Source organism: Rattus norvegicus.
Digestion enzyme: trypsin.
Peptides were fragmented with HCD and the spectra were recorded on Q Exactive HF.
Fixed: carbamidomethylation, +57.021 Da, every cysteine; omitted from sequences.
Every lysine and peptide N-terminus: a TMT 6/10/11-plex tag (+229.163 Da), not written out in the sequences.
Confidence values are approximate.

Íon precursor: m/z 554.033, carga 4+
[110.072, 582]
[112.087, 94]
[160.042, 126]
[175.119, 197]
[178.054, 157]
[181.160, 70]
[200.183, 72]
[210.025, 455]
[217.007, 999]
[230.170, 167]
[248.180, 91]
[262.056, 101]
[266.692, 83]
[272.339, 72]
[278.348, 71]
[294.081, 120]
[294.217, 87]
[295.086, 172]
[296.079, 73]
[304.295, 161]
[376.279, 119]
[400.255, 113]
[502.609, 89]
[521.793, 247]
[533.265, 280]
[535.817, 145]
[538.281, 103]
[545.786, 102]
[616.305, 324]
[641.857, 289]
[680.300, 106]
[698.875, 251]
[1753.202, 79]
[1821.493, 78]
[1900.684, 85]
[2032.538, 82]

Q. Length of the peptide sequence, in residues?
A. It has 16 residues.

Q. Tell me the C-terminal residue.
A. Arginine, written R.

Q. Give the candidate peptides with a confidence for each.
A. KPDEAAPDNHM(+15.99)EGTAR
Assignment confidence: very strong

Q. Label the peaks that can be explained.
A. 175.119 y1, 533.265 y5, 680.300 y6, 294.217 b1++, 400.255 b3++, 535.817 b6++, 641.857 b8++, 698.875 b9++, 616.305 y6-CH4SO, 110.072 Imm-H, 112.087 Imm-R-NH3, 230.170 whole tag

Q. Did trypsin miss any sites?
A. No, none.

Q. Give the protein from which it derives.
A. Zinc fingers and homeoboxes protein 2 (Zhx2, Q80VX4), residues 202 to 217.

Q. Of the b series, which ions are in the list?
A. b1, b3, b6, b8 and b9.